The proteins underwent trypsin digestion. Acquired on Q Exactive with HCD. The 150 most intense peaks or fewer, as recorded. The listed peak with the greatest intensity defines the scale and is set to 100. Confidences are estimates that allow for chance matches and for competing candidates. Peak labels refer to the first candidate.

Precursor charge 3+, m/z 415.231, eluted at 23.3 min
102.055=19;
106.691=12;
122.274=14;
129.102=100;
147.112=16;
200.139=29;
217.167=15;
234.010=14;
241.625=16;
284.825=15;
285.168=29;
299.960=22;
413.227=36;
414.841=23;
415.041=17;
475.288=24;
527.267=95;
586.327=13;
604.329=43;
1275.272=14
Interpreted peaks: 102.055 Imm-E; 129.102 y1-H2O+; 147.112 y1+; 200.139 internal AK; 285.168 b2+; 413.227 b3+; 475.288 y4+; 527.267 b4+; 586.327 y5-H2O+; 604.329 y5+
Best match: RQQNLEEAKK (99%)
Modifications: none; Explained intensity: 71%; Bonds covered: 6 of 9; Residues the ladder does not order: R1-Q2, E7-K9